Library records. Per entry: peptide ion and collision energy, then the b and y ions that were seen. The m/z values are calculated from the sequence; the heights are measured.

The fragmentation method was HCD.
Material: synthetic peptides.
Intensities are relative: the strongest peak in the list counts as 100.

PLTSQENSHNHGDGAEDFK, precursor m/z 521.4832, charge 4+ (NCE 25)
147.113:8 y1
211.144:28 b2
294.181:93 y2
312.192:5 b3
399.224:3 b4
409.208:4 y3
409.511:1 y11^3
415.858:7 b11^3
419.682:1 y8^2
434.866:9 b12^3
438.522:2 y12^3
473.208:12 b13^3
476.536:5 y13^3
488.212:2 y9^2
492.215:5 b14^3
497.733:2 b9^2
515.894:16 b15^3
519.550:2 y14^3
527.282:6 b5
538.251:5 y4
545.233:3 y10^2
554.755:3 b10^2
558.908:7 b16^3
562.236:3 y15^3
591.247:28 y16^3
597.251:100 b17^3
609.288:6 y5
613.763:9 y11^2
623.284:4 b11^2
624.930:81 y17^3
656.325:4 b6
657.279:15 y12^2
662.624:22 y18^3
666.309:9 y6
714.300:10 y13^2
737.819:3 b14^2
773.337:2 b15^2
778.822:8 y14^2
781.336:5 y7
838.358:5 y8
842.851:4 y15^2
886.367:5 y16^2
895.372:3 b17^2

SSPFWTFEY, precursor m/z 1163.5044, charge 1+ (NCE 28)
175.071:1 b2
182.081:2 y1
272.124:16 b3
311.124:16 y2
419.193:100 b4
458.192:34 y3
559.240:30 y4
605.272:94 b5
706.320:76 b6
745.319:51 y5
853.388:26 b7
892.388:2 y6
982.430:28 b8
989.440:93 y7
1076.472:2 y8

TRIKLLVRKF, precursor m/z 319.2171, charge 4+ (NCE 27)
166.086:99 y1
258.156:100 b2
306.713:28 b5^2
327.562:32 b8^3
331.721:93 y5^2
370.261:24 b9^3
371.240:42 b3
388.263:97 y6^2
450.282:24 y3
499.335:64 b4
549.351:80 y4
662.435:69 y5

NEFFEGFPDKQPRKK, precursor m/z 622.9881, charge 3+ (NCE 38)
147.113:36 y1
244.093:56 b2
275.208:8 y2
391.161:31 b3
392.761:16 y6^2
498.801:87 y8^2
528.362:58 y4
572.335:14 y9^2
600.846:35 y10^2
656.420:22 y5
665.367:39 y11^2
738.902:60 y12^2
784.515:50 y6
812.436:37 y13^2
899.542:15 y7
996.595:100 y8
1200.685:20 y10

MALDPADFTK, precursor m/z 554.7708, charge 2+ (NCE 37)
147.113:8 y1
203.085:54 b2
248.160:11 y2
316.169:7 b3
339.676:15 y6^2
395.229:23 y3
431.196:17 b4
510.256:17 y4
581.293:9 y5
678.346:100 y6
793.373:14 y7
906.457:8 y8
977.494:6 y9